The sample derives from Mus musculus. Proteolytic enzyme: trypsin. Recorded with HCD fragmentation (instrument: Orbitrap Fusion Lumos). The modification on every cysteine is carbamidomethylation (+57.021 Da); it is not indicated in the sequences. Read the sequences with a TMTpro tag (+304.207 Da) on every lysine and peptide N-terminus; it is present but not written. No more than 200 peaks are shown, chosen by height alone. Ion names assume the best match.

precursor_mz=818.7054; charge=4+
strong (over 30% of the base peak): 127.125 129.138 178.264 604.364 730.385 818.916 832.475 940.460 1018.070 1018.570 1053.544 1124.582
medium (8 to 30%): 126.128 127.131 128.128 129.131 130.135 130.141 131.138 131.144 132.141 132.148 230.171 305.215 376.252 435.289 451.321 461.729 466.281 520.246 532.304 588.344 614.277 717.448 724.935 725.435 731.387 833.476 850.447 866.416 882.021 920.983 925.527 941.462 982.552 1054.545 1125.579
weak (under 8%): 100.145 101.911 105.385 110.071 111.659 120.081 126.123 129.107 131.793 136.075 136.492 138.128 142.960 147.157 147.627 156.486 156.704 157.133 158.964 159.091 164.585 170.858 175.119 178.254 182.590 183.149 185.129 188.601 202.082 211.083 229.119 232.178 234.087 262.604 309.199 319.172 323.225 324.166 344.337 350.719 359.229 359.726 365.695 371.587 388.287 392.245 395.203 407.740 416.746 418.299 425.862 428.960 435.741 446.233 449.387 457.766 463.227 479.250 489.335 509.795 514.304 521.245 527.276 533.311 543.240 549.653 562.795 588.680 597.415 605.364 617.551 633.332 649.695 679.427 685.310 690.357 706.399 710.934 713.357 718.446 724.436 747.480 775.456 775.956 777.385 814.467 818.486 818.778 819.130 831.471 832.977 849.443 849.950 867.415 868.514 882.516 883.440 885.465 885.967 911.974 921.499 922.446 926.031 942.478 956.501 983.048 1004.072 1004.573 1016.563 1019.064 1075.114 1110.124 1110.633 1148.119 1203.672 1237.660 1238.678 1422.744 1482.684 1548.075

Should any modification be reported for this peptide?
Yes, the peptide carries oxidation on H20.

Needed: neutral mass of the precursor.
3270.792 Da. Working: subtract the proton mass 1.00728 from the m/z, then multiply by 4.

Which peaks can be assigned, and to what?
* 110.071 = imm. H
* 126.123 = tag reporter
* 126.128 = tag reporter
* 127.125 = tag reporter
* 127.131 = tag reporter
* 128.128 = tag reporter
* 129.131 = tag reporter
* 129.138 = tag reporter
* 130.135 = tag reporter
* 130.141 = tag reporter
* 131.138 = tag reporter
* 131.144 = tag reporter
* 132.141 = tag reporter
* 132.148 = tag reporter
* 157.133 = internal-AI-CO
* 175.119 = y1
* 185.129 = internal-AI
* 202.082 = internal-SGG
* 211.083 = internal-GH[+15.9949]
* 229.119 = internal-LD
* 305.215 = tag ion
* 319.172 = y3
* 324.166 = internal-LGH[+15.9949]
* 365.695 = y8++
* 376.252 = b1
* 395.203 = internal-ALGH[+15.9949]
* 461.729 = y10-H2O++
* 463.227 = y5
* 489.335 = b2
* 520.246 = y6
* 521.245 = y6 13C
* 527.276 = y11++
* 562.795 = y12++
* 604.364 = b3
* 605.364 = b3 13C
* 633.332 = y7
* 713.357 = y8-NH3
* 717.448 = b4
* 718.446 = internal-PSKT
* 724.935 = b8++
* 725.435 = b8++ 13C
* 730.385 = y8
* 731.387 = y8 13C
* 775.456 = b9++
* 775.956 = b9++ 13C
* 814.467 = b5-H2O
* 832.475 = b5
* 833.476 = b5 13C
* 866.416 = y9-NH3
* 867.415 = y9-NH3 13C
* 882.021 = b11++
* 882.516 = b11++ 13C
* 883.440 = y9
* 922.446 = y10-H2O
* 925.527 = b12++
* 926.031 = b12++ 13C
* 940.460 = y10
* 941.462 = y10 13C
* 982.552 = b14++
* 983.048 = b14++ 13C
* 1016.563 = b7
* 1018.070 = b15++
* 1018.570 = b15++ 13C
* 1019.064 = b15++ 13C2
* 1053.544 = y11
* 1054.545 = y11 13C
* 1110.124 = b17++
* 1110.633 = b17++ 13C
* 1124.582 = y12
* 1125.579 = y12 13C
* 1237.660 = y13
* 1422.744 = y16

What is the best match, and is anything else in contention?
- ALDLDPSKTNVSGGAIALGH[+15.9949]PLGGSGSR 0.90